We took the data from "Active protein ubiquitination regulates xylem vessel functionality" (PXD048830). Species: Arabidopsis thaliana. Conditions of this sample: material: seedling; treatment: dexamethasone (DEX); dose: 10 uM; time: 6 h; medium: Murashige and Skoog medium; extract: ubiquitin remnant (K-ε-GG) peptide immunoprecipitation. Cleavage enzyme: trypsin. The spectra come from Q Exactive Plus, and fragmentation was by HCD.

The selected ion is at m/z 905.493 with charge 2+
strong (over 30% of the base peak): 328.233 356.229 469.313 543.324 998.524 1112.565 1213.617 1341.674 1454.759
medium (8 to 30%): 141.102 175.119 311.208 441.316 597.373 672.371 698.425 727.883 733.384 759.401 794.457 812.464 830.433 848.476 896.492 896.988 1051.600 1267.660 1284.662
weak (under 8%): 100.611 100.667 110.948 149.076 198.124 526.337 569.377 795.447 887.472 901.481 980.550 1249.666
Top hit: K[GG]IIGATNPAASEPGTIR (confident)
Molecular formula: C77H132N24O26 | Monoisotopic mass: 1808.9745 Da | Bonds covered: 12 of 16 | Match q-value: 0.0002 | Protein match: Nucleoside diphosphate kinase 1 (NDK1, P39207) | Residues: 86-102 | Organism: Arabidopsis thaliana | Neutral mass: 1808.971 Da
Fragment matches: [(998.524, "y10"), (1341.674, "y14"), (1454.759, "y15"), (543.324, "y5"), (469.313, "b3"), (356.229, "b2"), (1213.617, "y12"), (328.233, "a2"), (1112.565, "y11"), (896.988, "precursor-NH3(2+)"), (812.464, "b7"), (597.373, "b5"), (759.401, "y7"), (896.492, "precursor-H2O(2+)"), (830.433, "y8"), (698.425, "b6"), (1267.660, "b12"), (441.316, "a3"), (175.119, "y1"), (727.883, "y15(2+)"), (1284.662, "y13"), (672.371, "y6"), (1051.600, "b10"), (794.457, "b7-H2O"), (526.337, "b4"), (795.447, "b7-NH3"), (980.550, "b9"), (901.481, "y9"), (1249.666, "b12-H2O"), (569.377, "a5")]